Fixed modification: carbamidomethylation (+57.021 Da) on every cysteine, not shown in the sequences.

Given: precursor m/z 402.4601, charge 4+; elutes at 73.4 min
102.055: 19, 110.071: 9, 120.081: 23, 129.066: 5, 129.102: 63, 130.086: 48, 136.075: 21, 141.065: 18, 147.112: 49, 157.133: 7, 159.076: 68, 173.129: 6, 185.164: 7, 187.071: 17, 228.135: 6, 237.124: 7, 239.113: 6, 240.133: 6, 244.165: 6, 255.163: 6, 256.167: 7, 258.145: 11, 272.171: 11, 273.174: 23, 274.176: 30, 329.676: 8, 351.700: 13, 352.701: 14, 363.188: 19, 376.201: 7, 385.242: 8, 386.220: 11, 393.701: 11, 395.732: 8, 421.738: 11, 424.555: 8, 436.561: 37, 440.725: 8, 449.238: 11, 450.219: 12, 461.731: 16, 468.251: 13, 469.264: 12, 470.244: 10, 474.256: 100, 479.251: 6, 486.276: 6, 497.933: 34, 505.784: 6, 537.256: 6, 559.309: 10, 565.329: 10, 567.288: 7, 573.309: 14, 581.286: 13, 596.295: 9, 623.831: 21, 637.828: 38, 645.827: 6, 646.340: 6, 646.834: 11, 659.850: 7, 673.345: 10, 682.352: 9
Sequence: DALVRMRDLSSSEK 99%
Molecular formula: C65H115N21O24S; Theoretical neutral mass: 1605.8145 Da; Error: -2.0 ppm; Matched intensity: 50%; Cleavages seen: 9 of 13; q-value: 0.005; Protein match: Dynactin subunit 1 (DCTN1, Q14203); Observed mass: 1605.811 Da; Order taken from the database: V4-R7, S12-E13
Peak assignments: y12^3 474.256, a2 159.076, y1-H2O 129.102, y1 147.112, y1-NH3 130.086, y11^3 436.561, y13^3 497.933, y3 363.188, immonium E 102.055, b2 187.071, y4 450.219, b7^2 421.738, y2-H2O 258.145, b8-H2O^2 470.244, y10-NH3^2 596.295, y11-NH3^2 645.827, b8^2 479.251, y5 537.256

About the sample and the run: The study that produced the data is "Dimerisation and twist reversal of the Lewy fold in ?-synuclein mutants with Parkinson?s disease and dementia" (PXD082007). The sample analysed here came from Homo sapiens. Sample conditions: material: brain; extract: sarkosyl-insoluble fraction; method: label-free LC-MS/MS, Q Exactive Plus. For digestion, trypsin was used. Fragmented using HCD.